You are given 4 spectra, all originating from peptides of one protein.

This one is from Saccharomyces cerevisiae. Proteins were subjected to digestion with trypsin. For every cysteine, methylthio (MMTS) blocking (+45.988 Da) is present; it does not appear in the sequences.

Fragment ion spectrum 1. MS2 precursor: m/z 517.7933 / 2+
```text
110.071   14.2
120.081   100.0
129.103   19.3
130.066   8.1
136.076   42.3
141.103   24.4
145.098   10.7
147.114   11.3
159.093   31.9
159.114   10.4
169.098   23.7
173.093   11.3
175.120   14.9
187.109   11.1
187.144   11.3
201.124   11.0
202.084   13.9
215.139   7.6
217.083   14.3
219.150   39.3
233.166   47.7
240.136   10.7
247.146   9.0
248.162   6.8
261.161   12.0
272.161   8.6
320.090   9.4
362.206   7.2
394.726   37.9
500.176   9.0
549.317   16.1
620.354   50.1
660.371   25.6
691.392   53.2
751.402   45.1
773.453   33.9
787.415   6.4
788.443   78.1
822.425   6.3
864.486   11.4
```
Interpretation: VFPAAFVQR
Confidence in the match: 0.99
Runners-up: n/a
Fragment matches: 120.081 imm. F | 141.103 internal PA-28 | 169.098 internal PA | 175.120 y1 | 219.150 a2 | 240.136 internal PAA | 247.146 b2 | 394.726 y7^2 | 549.317 y4 | 620.354 y5 | 691.392 y6 | 788.443 y7

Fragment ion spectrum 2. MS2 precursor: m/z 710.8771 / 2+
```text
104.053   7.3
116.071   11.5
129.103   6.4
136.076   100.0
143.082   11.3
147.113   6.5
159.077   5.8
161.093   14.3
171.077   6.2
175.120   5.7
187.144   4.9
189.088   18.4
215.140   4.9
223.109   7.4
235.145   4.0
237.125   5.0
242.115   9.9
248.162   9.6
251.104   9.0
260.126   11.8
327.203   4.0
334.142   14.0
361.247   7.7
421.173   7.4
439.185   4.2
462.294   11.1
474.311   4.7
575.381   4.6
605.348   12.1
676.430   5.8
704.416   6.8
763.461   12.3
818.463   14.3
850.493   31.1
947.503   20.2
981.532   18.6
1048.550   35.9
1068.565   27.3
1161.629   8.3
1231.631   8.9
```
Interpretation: TGTLTENVMTVVR
Confidence in the match: 0.99
Runners-up: n/a
Fragment matches: 104.053 imm. M | 159.077 b2 | 175.120 y1 | 242.115 b3-18 | 260.126 b3 | 474.311 y4 | 605.348 y5 | 704.416 y6 | 818.463 y7 | 947.503 y8 | 1048.550 y9 | 1161.629 y10

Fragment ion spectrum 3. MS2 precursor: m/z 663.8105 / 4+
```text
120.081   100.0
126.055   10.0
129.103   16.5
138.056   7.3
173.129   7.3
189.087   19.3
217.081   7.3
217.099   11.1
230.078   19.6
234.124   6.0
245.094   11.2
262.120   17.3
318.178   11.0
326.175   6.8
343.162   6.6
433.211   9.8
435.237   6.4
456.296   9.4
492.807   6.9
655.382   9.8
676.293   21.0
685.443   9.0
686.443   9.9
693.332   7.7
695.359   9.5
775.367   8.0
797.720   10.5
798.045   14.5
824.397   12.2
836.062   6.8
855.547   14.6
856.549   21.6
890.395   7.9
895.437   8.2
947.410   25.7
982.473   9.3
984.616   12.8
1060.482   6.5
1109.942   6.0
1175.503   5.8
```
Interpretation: FNSIDSHNHSKPLDIGDVNEDGNK
Confidence in the match: 0.99
Runners-up: n/a
Fragment matches: 120.081 imm. F | 129.103 y1-18 | 234.124 a2 | 245.094 b2-17 | 262.120 b2 | 318.178 y3 | 326.175 internal PLD | 343.162 internal VNE | 433.211 y4 | 676.293 y6 | 693.332 y13^2 | 775.367 y7 | 797.720 y22^3 | 798.045 b22^3 | 836.062 b23^3 | 890.395 y8 | 947.410 y9 | 1060.482 y10 | 1175.503 y11

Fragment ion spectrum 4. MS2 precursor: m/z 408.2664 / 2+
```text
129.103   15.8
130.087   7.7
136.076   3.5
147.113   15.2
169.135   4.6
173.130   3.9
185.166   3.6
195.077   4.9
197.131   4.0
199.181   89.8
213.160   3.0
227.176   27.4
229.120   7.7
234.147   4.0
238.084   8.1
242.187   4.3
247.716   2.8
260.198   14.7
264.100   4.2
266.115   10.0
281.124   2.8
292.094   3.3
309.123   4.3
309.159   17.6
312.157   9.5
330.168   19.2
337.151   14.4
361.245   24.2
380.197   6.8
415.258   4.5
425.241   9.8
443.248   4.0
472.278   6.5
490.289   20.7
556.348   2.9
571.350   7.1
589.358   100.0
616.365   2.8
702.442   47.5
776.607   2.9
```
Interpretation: LLVETLK
Confidence in the match: 0.99
Runners-up: n/a
Fragment matches: 129.103 y1-18 | 130.087 y1-17 | 147.113 y1 | 185.166 internal LV-28 | 199.181 a2 | 213.160 internal LV | 227.176 b2 | 229.120 internal VE | 242.187 y2-18 | 260.198 y2 | 312.157 internal VET-18 | 330.168 internal VET | 361.245 y3 | 443.248 internal LVET | 472.278 y4-18 | 490.289 y4 | 571.350 y5-18 | 589.358 y5 | 702.442 y6

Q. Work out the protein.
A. Calcium-transporting ATPase 2 (PMC1, P38929).

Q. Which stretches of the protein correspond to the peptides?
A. FNSIDSHNHSKPLDIGDVNEDGNK (264-287), TGTLTENVMTVVR (447-459), LLVETLK (824-830), VFPAAFVQR (1128-1136).

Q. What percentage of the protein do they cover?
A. Covered residues: 53/1173 (5%).